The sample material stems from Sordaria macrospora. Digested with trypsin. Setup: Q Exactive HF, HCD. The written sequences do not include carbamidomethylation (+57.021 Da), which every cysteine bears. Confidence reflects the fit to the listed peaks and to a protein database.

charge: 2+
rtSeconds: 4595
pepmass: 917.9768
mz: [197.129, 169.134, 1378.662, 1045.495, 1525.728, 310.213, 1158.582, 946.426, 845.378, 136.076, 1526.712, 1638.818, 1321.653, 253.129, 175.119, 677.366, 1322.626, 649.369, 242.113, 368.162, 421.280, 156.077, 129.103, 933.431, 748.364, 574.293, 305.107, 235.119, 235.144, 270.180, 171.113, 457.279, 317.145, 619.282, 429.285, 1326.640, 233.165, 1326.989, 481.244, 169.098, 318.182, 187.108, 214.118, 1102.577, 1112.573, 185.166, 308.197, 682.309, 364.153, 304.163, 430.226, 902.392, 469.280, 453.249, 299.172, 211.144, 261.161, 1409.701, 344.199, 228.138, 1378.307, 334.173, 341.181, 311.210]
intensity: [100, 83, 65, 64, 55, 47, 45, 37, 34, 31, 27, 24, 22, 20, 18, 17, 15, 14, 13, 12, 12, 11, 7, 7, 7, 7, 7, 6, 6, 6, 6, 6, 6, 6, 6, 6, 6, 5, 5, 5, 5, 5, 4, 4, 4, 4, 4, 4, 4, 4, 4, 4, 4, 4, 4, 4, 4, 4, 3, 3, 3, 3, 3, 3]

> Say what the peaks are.
y1 175.119; y2 304.163; y4 619.282; y6 845.378; y7 946.426; y8 1045.495; y9 1158.582; y10 1321.653; y11 1378.662; y12 1525.728; y13 1638.818; b2 197.129; b3 310.213; b4 457.279; b6 677.366; a2 169.134; a4 429.285; a6 649.369; LF-CO internal 233.165; LF internal 261.161; LFG internal 318.182; GYI internal 334.173; FGY internal 368.162; LFGY internal 481.244; Imm-Y 136.076

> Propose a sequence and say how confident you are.
* PVLFGYIVTPEEWER (0.99)

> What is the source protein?
Probable quinone oxidoreductase (SMACR_01165, A0A8S8ZBI7), residues 276 to 290.

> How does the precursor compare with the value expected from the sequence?
Theory gives m/z 917.9723; the error is then +4.9 ppm.

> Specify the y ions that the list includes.
y1, y2, y4, y6, y7, y8, y9, y10, y11, y12 and y13.